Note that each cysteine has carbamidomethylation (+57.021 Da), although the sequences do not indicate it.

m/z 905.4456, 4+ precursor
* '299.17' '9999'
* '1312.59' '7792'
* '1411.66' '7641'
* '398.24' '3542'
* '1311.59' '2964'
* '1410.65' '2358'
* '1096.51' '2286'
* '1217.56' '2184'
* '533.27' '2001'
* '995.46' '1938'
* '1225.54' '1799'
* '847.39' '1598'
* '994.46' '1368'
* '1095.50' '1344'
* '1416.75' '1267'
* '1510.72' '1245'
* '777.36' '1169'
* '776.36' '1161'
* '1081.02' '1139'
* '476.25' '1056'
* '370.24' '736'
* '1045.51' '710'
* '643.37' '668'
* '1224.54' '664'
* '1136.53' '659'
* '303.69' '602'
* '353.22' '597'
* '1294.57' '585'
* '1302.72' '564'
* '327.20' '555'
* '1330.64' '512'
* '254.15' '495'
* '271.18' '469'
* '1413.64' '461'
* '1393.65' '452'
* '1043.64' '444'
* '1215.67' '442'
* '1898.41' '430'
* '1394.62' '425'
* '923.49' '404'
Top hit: KSNVTISAEDDGIQAEDNTDVNSGDIQIKDSIVK - 90%
Modified residues: none
Formula: C149H248N42O62
Calculated mass: 3617.7544 Da
Precursor error: -0.3 ppm
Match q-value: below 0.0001
Organism: Streptococcus mutans
Observed mass: 3617.753 Da
Labelled peaks:
y9	1043.64
y11	1215.67
y12	1302.72
y13	1416.75
y17++	923.49
y20++	1081.02
b6	643.37
b10	1045.51
b12	1217.56
b13	1330.64
y21-NH3++	1136.53
Probably co-isolated: ANLVVSETFANEGPTMK, 2+, precursor 904.45. Ions: b3 299.17, b4 398.24, y4 476.25, y5 533.27, y7 776.36, y8 847.39, y9 994.46, y10 1095.50, y11 1224.54, y12 1311.59, y13 1410.65

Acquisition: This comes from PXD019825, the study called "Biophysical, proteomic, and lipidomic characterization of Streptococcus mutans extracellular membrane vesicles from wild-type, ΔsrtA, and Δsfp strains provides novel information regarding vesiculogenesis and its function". Biological source: Streptococcus mutans serotype C. The sample: material: cytoplasmic membrane; medium: Terleckyj defined medium; genotype: sfp deletion. The protein sample was treated with trypsin for digestion. These spectra were measured on Q Exactive HF.